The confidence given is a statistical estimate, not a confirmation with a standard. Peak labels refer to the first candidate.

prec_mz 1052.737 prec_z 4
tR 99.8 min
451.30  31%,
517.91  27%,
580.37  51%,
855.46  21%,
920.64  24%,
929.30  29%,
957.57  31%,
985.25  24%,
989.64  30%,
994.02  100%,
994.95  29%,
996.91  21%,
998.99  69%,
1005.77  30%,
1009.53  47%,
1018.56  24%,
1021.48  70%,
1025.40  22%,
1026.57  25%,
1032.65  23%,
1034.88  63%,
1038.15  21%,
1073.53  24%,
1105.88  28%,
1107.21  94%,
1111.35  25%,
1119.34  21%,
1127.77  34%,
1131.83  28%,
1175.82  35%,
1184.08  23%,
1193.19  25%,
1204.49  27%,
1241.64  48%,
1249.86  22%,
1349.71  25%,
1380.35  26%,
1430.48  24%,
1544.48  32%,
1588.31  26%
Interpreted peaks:
y1+	451.30
y6++	517.91
y2+	580.37
y5-NH3+ or b12-H2O++	920.64
b12++	929.30
y15-H2O++	989.64
b13++	994.02
y6+	1034.88
b15++	1107.21
y17++	1111.35
y18++	1175.82
b17-H2O++	1184.08
b17++	1193.19
y9+	1349.71
b20++	1380.35
b21++	1430.48
b23++	1544.48
Best match: (+304.21)-EHFC(+57.02)DYTEDELNEILN(+0.98)GMDEVLDSPEDLEK(+304.21)
Assignment confidence: leaning, 75%
Observed mass: 4206.919 Da

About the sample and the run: Taxonomy: Homo sapiens. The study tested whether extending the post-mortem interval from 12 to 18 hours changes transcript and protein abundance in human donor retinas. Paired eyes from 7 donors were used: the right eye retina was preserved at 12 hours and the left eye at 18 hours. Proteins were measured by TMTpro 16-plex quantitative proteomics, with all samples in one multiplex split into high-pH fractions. Experimental condition: material: retina (macular punch inferior to fovea); mixed in multiplex: post-mortem interval 12 h and 18 h, 7 donors; fraction: high pH fraction 17% acetonitrile. Enzyme used for proteolysis: trypsin. Note that the data were acquired on Orbitrap Eclipse with CID fragmentation. Fragment tolerance: 0.5 m/z.